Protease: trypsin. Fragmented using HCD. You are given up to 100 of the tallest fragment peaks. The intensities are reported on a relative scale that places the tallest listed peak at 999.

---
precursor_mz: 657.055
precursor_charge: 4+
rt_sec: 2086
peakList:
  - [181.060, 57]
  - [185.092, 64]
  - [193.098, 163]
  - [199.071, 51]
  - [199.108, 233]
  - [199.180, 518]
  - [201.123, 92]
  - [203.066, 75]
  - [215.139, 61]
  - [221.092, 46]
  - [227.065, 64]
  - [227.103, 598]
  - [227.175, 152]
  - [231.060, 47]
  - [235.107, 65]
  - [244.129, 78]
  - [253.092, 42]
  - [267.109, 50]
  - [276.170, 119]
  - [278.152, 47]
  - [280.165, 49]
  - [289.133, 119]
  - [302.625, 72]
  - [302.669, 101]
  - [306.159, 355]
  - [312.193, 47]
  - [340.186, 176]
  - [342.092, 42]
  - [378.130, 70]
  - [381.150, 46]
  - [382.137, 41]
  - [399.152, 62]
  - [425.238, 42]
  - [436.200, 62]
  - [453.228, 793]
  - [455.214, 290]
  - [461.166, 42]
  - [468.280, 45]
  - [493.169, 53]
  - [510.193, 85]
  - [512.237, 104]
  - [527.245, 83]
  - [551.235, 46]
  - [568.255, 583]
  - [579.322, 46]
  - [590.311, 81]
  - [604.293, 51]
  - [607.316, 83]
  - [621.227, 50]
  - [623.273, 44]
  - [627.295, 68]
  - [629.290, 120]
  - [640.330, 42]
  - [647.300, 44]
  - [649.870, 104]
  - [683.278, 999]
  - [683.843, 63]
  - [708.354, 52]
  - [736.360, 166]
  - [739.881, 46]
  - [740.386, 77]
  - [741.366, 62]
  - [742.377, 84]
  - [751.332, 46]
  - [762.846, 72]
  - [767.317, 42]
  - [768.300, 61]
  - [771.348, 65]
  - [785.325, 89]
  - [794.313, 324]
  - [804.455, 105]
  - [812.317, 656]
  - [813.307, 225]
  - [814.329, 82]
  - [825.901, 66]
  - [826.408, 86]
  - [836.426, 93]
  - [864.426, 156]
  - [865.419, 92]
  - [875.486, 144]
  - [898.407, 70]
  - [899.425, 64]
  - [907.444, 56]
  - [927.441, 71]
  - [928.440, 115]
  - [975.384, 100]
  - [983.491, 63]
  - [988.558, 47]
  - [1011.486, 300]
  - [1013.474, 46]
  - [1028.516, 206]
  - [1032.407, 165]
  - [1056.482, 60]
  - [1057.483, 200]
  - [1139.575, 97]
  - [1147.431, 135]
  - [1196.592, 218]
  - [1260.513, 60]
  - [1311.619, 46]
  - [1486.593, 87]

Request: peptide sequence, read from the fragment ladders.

A neutral mass of 2624.191 Da follows from the precursor at m/z 657.055 with charge 4+.

y series (read from the C-terminus; start 19.018, water plus a proton):
y2 306.159: +287.141 = a gap that may be M + R, or T + W (this step gives no order)
y3 453.228: +147.069 = F
y4 568.255: +115.027 = D
y5 683.278: +115.023 = D
y6 812.317: +129.039 = E
y7 975.384: +163.067 = Y
y8 1032.407: +57.023 = G
y9 1147.431: +115.024 = D
y10 1260.513: +113.082 = L/I
y12 1486.593: +226.080 = a gap that may be E + P (this step gives no order)
From the last y ion to the intact peptide (MH+): 1138.61 = unidentified residues

b series from the N-terminal end, starting value H+ (1.007):
b2 227.175: +226.168 = tentatively L/I + L/I
b 607.316: +380.141 = unidentified residues
b 736.360: +129.044 = E
b 864.426: +128.066 = Q
b 1011.486: +147.060 = F
b 1139.575: +128.089 = K

Partial sequence: (226.168 Da)(380.141 Da)EQFK(226.080 Da)LDGYEDDF(287.141 Da). I and L are not distinguished.

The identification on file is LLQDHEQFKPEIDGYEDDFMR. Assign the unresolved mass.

- LL: calculated 226.168, observed 226.168
- QDH: calculated 380.144, observed 380.141
- PE: calculated 226.095, observed 226.080
- MR: calculated 287.142, observed 287.141
Calculated mass 2624.185 Da; observed 2624.191 Da.

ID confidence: high
Annotated peaks:
683.28 y5
453.23 y3
812.32 y6
227.10 internal PE
568.26 y4
199.18 a2
306.16 y2
794.31 y6-H2O
1011.49 b8
455.21 internal PEID
199.11 internal PE-CO
340.19 internal PEI
736.36 b6
1032.41 y8
193.10 internal GY-CO
864.43 b7
227.18 b2
1147.43 y9
289.13 y2-NH3
276.17 internal FK
512.24 internal PEIDG
975.38 y7
1139.58 b9
836.43 a7
1486.59 y12
826.41 b14++ M+1
510.19 internal QDHE
607.32 b5
740.39 b12++ M+1
203.07 internal DD-CO
378.13 internal DDF
825.90 b14++
983.49 a8
436.20 y3-NH3
1260.51 y10
907.44 b15++
267.11 internal HE
231.06 internal DD
739.88 b12++
381.15 internal QDH
579.32 a5
221.09 internal GY
551.24 y4-NH3
468.28 internal KPEI
253.09 internal DH
382.14 internal DHE